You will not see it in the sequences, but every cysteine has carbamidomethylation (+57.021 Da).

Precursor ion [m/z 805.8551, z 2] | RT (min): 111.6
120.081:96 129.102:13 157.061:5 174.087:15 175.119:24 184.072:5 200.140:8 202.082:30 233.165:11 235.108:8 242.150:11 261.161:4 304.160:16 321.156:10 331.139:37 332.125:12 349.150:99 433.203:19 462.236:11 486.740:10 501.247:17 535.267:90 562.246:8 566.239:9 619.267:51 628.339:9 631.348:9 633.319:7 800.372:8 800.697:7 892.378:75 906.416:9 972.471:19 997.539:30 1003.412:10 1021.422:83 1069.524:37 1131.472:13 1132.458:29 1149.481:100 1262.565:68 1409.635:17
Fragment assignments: 120.081 is imm(F) | 174.087 is a2 | 175.119 is y1 | 184.072 is b2-H2O | 202.082 is b2 | 233.165 is int FL-CO | 235.108 is int SF | 242.150 is int LQ | 261.161 is int FL | 304.160 is y2 | 321.156 is a3 | 331.139 is b3-H2O | 332.125 is b3-NH3 | 349.150 is b3 | 433.203 is y3 | 462.236 is b4 | 562.246 is y4 | 566.239 is y9-H2O++ | 619.267 is y5 | 892.378 is y7 | 1003.412 is y8-H2O | 1021.422 is y8 | 1131.472 is y9-H2O | 1132.458 is y9-NH3 | 1149.481 is y9 | 1262.565 is y10 | 1409.635 is y11
Interpretation: NSFLQESWGEEER
Est. probability: 99%
Modified residues: none
Chemical formula: C69H99N19O26
Error: -3.2 ppm
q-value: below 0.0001
Protein's organism: Homo sapiens
Measured neutral mass: 1609.696 Da

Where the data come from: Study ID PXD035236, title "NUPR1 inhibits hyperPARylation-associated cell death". Sample organism: Homo sapiens. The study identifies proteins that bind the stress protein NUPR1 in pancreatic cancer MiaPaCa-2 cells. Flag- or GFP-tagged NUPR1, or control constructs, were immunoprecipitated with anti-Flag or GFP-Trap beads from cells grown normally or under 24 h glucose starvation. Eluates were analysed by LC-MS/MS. Sample details: strain: MiaPaCa-2; material: cell lysate immunoprecipitate; genotype: Flag-NUPR1 overexpression; treatment: glucose starvation; time: 24 h; extract: anti-Flag immunoprecipitation. Cleavage enzyme: trypsin. Tandem mass spectra were obtained on Q Exactive Plus by means of HCD fragmentation.